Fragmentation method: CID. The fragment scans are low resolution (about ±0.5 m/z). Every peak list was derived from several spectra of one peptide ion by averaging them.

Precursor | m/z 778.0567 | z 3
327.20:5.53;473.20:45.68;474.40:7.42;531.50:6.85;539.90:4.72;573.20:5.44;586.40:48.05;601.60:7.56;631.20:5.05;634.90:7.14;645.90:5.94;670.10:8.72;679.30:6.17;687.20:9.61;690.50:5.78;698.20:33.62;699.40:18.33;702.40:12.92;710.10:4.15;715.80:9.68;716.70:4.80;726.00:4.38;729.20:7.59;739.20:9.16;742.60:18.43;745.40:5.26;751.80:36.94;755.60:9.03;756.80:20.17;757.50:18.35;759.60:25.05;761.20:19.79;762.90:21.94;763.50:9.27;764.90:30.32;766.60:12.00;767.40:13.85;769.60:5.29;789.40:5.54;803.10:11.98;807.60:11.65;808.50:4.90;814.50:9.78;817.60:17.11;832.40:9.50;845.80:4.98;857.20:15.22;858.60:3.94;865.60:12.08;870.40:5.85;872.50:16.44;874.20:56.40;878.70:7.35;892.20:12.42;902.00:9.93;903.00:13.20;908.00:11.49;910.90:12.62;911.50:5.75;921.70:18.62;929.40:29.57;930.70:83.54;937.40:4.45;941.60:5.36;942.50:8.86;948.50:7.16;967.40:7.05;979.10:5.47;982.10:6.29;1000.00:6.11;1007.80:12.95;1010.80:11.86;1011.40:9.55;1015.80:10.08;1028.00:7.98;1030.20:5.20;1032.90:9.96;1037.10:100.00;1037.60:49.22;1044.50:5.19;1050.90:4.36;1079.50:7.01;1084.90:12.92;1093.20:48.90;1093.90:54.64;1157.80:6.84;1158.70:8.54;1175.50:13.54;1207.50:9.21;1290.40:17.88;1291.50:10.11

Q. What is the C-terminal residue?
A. Lysine, K.

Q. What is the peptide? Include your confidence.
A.
1. DPVSLDGFSQEDLDDLINVIK | 99%

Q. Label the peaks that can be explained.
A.
1037.10 b(19)++
930.70 b(17)++
874.20 b(16)++
1093.90 b(20)++
586.40 y(5)
473.20 y(4)
751.80 y(13)++
929.40 y(8)
759.60 b(14)++
699.40 y(6)
1290.40 b(12)
817.60 b(15)++
1175.50 b(11)
702.40 b(13)++
910.90 y(16)++
1010.80 y(18)++
1291.50 b(12) isotope
902.00 y(16)-H2O++
814.50 y(7)
1028.00 b(19)-H2O++
474.40 y(4) isotope
967.40 y(17)++
645.90 b(12)++

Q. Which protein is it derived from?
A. FACT complex subunit pob3 (pob3, O94529), residues 69 to 89.